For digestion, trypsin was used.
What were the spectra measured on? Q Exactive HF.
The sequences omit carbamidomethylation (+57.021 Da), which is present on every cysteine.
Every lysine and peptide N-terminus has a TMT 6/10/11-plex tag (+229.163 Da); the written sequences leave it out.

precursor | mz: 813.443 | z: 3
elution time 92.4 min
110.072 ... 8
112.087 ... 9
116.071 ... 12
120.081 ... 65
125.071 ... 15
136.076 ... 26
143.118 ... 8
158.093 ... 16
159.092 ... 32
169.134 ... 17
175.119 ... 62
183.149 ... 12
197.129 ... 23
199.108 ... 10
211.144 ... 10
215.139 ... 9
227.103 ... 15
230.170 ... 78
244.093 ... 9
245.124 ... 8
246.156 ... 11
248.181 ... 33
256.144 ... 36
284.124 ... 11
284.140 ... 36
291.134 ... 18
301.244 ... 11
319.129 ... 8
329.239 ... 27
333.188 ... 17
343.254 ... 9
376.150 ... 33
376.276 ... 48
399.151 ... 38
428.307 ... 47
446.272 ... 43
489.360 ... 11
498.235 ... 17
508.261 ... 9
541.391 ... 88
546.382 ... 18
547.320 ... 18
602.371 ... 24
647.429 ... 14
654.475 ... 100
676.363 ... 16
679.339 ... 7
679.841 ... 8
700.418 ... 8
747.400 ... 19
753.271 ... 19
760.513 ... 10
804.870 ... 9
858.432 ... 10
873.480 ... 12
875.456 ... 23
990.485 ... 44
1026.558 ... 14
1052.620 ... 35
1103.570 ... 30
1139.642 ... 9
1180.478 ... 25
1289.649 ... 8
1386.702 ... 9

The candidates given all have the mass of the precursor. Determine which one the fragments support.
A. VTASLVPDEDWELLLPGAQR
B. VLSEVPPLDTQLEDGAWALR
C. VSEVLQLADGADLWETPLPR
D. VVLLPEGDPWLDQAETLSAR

The answer is D, VVLLPEGDPWLDQAETLSAR. How many b and y ions does each candidate match? 2 for A, 2 for B, 2 for C and 17 for D.

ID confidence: 99%
Peak labels:
Imm-R-NH3 112.087
y1-NH3 158.093
Imm-W 159.092
y1 175.119
int LP-CO 183.149
int TL-H2O 197.129
int PE-CO 199.108
int LP 211.144
int TL 215.139
int PE 227.103
whole tag 230.170
int DQ 244.093
y2 246.156
int PW-CO 256.144
int PEG 284.124
int PW 284.140
a1 301.244
b1 329.239
y3 333.188
int PEGD 399.151
b2 428.307
y4 446.272
b3 541.391
y5 547.320
b4 654.475
y6 676.363
y7 747.400
y8-NH3 858.432
y8 875.456
y9 990.485
b8 1052.620
y10 1103.570
y11 1289.649
y12 1386.702